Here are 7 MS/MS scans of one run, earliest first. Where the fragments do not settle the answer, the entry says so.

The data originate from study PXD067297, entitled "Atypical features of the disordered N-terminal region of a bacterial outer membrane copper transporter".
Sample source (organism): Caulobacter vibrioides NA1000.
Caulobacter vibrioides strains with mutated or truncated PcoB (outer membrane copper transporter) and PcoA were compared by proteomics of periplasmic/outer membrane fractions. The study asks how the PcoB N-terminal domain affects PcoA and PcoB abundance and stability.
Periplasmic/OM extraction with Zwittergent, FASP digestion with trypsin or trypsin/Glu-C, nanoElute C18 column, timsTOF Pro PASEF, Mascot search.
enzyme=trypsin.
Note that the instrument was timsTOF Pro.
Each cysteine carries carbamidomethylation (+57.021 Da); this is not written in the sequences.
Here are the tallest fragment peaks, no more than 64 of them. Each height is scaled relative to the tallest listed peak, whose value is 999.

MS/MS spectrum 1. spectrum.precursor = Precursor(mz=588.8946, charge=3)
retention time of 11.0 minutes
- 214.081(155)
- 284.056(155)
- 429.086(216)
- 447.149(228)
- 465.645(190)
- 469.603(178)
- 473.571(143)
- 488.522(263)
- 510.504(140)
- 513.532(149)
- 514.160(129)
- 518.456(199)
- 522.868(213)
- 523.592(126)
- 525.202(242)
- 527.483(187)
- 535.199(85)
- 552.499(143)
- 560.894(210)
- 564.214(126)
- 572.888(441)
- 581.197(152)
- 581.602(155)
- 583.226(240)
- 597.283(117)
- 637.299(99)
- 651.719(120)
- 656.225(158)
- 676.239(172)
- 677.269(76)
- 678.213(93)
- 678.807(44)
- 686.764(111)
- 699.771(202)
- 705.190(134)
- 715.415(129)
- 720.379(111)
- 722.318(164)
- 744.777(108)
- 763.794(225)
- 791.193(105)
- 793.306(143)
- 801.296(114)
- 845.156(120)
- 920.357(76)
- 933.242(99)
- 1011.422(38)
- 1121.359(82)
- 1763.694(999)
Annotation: nothing assigned
Putative peptide: not identified
Observed mass: 1763.662 Da

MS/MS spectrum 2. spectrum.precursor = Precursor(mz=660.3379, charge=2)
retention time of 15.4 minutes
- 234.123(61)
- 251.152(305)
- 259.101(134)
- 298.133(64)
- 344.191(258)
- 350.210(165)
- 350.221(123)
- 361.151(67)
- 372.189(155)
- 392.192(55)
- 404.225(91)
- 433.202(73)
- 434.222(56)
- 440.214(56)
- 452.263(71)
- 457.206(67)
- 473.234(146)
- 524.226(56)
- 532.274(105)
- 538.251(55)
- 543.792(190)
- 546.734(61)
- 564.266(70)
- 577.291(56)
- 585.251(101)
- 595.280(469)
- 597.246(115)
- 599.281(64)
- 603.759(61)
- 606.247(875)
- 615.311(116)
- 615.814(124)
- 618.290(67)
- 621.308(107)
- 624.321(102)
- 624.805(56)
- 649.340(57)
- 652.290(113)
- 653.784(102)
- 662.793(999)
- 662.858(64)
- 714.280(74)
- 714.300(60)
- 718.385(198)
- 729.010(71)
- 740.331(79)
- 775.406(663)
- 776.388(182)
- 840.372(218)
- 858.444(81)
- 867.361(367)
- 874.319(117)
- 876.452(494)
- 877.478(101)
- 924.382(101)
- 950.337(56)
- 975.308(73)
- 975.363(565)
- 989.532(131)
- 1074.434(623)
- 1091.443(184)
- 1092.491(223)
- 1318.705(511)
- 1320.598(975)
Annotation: nothing assigned
Putative peptide: no peptide assigned
Observed mass: 1318.661 Da

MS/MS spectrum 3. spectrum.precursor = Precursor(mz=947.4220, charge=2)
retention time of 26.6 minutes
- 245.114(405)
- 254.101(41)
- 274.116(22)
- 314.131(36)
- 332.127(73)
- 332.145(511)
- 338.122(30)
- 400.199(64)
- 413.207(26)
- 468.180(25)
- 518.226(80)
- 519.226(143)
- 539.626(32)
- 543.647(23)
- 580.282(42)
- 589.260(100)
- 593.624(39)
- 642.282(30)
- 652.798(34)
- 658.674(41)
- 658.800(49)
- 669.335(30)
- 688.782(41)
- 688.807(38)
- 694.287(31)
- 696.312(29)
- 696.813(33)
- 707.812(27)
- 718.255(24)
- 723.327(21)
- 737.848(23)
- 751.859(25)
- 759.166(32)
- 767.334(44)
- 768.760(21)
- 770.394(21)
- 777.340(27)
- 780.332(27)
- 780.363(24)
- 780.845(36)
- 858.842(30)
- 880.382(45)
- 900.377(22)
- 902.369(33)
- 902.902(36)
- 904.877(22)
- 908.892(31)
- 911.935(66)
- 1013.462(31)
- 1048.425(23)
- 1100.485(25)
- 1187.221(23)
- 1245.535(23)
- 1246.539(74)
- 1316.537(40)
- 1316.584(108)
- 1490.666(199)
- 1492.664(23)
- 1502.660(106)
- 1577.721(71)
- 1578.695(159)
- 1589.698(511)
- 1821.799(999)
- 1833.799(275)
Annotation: nothing assigned
Putative peptide: no reliable match
Observed mass: 1892.829 Da

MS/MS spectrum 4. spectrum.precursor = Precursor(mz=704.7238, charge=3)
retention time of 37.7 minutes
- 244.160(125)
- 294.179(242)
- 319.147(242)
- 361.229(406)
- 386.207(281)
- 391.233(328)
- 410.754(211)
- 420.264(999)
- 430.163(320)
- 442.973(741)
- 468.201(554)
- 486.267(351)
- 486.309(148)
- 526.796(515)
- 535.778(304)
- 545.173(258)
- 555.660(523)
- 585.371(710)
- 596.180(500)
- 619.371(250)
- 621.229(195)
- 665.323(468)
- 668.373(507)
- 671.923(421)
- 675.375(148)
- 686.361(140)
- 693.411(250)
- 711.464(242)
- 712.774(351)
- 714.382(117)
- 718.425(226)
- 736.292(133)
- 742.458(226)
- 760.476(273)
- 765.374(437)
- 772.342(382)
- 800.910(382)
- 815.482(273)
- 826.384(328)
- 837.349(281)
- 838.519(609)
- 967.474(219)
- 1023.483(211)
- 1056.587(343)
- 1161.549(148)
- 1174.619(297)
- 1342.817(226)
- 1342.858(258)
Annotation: 486.309 -> y5+; 585.371 -> y6+; 838.519 -> y9+; 1161.549 -> b11+
Putative peptide: FDGQPPEPPPVIPGVVGGKPK
Conf.: 60%
Not ruled out: other [40%]
Observed mass: 2111.150 Da

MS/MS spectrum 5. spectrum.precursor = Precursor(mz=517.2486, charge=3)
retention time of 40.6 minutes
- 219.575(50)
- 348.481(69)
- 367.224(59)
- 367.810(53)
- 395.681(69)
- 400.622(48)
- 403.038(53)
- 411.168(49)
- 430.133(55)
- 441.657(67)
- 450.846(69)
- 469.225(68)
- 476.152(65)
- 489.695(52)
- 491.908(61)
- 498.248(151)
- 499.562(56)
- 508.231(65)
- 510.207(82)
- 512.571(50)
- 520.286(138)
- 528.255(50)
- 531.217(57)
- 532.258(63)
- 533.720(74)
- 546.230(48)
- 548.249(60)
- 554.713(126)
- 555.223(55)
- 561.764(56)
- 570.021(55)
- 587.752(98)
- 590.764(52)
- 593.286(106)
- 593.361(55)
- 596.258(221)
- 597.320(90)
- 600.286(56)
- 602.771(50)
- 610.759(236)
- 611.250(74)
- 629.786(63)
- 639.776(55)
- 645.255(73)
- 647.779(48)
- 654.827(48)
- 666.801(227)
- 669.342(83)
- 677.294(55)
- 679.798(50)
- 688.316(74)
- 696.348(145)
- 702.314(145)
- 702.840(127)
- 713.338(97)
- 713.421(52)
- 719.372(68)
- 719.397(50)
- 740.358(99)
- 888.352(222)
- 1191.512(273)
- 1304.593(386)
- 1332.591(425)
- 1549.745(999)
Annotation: nothing assigned
Putative peptide: unidentified
Observed mass: 1548.724 Da

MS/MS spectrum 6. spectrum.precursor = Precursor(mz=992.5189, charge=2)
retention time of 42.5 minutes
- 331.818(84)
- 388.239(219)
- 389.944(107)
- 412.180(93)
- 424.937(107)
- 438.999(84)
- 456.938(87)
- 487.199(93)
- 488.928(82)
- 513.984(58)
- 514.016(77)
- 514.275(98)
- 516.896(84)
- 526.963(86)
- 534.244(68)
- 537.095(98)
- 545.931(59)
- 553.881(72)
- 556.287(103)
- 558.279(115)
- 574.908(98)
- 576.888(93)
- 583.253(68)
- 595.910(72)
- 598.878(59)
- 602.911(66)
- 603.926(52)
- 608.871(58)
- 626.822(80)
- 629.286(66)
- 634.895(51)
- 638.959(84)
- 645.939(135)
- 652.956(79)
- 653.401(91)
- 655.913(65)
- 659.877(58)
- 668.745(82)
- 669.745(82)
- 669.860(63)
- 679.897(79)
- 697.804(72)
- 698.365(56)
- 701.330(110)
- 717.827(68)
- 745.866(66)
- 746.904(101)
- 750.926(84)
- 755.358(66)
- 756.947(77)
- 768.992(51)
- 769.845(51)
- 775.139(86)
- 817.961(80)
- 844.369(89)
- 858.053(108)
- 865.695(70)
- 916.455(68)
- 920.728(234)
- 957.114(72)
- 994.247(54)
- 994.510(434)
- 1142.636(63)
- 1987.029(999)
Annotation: 388.239 -> y3+; 412.180 -> b5-H2O+; 556.287 -> y5-H2O+; 629.286 -> b7+; 669.860 -> y14-NH3++; 698.365 -> y7-H2O+; 916.455 -> y9+; 1142.636 -> y11+
Putative peptide: SAAEAQAAAALLAEAAADGRR
Conf.: 60%
Not ruled out: other [40%]
Observed mass: 1983.023 Da

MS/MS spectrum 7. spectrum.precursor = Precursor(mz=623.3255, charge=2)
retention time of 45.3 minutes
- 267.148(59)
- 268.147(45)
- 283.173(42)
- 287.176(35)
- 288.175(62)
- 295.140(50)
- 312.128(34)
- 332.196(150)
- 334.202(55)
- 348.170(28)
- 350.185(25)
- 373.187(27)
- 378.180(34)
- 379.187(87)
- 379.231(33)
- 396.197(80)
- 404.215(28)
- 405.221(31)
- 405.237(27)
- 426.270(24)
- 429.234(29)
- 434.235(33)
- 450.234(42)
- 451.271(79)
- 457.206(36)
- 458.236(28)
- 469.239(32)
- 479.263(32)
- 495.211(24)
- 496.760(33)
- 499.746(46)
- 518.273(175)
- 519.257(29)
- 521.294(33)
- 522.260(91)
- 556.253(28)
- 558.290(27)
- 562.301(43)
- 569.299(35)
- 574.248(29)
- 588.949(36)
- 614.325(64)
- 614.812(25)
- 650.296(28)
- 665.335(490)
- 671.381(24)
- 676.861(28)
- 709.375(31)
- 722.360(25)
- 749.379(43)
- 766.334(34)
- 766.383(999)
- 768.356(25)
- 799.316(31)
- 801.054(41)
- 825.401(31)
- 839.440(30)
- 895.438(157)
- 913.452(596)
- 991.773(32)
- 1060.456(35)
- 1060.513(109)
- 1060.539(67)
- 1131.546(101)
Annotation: nothing assigned
Putative peptide: unassigned
Observed mass: 1244.636 Da
Several fragments fit a peptide of similar m/z: LAFFTFNGTAR, charge 2, m/z 622.82; its peaks: 332.196 -> b3+; 479.263 -> b4+; 665.335 -> y6+; 766.383 -> y7+; 913.452 -> y8+